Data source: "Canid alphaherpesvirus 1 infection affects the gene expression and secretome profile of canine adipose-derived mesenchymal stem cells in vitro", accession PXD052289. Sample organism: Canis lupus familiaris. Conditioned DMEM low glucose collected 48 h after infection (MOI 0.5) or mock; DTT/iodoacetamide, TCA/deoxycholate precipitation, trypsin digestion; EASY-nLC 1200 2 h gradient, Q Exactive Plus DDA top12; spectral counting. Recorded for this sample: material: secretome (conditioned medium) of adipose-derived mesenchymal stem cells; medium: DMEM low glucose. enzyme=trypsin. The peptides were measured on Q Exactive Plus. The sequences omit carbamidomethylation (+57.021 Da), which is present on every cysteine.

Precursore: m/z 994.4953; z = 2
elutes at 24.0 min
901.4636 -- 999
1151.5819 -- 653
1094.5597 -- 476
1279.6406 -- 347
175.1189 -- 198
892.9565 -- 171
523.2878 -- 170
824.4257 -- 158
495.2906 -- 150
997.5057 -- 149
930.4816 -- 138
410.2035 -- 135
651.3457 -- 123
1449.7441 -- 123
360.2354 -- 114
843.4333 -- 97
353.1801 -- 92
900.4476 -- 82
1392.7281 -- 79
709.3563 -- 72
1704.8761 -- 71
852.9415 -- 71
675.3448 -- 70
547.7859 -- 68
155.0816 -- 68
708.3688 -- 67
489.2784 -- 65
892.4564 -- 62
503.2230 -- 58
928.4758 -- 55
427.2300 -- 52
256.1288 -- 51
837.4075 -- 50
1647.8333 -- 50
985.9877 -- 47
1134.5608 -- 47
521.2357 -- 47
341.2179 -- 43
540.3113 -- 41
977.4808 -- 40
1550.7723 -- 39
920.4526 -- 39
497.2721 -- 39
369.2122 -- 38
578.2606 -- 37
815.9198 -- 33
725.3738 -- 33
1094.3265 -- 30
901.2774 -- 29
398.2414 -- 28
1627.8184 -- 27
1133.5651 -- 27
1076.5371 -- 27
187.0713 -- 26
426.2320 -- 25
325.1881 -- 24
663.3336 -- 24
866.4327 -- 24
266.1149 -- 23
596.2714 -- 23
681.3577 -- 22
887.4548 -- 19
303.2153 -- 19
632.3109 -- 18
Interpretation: GEPGPTGIQGPPGPAGEEGKR
Match confidence: 99%
Modified residues: none
Elemental formula: C84H134N26O30
Monoisotopic mass: 1986.9759 Da
Error: +0.1 ppm
Backbone bonds with an ion: 17 of 20
Neutral mass: 1986.976 Da
Ion assignments:
  155.08 internal PG
  175.12 y1
  187.07 b2
  256.13 a3
  266.11 b3-H2O
  303.22 y2
  353.18 internal PGPT
  360.24 y3
  369.21 internal PTGI
  410.20 internal PGPTG
  489.28 y4
  497.27 internal PTGIQ
  521.24 b6-H2O
  523.29 internal PGPTGI
  547.79 y11^2
  578.26 b7-H2O
  596.27 b7
  675.34 y6
  681.36 a8
  709.36 b8
  725.37 y15^2
  815.92 y17-NH3^2
  824.43 y17^2
  837.41 b9
  843.43 y8
  852.94 y18^2
  892.46 y19-H2O^2
  892.96 y19-NH3^2
  900.45 y9
  901.46 y19^2
  985.99 prec-NH3^2
  997.51 y10
  1076.54 y11-H2O
  1094.56 y11
  1133.57 y12-H2O
  1134.56 y12-NH3
  1151.58 y12
  1279.64 y13
  1392.73 y14
  1449.74 y15
  1550.77 y16
  1647.83 y17
  1704.88 y18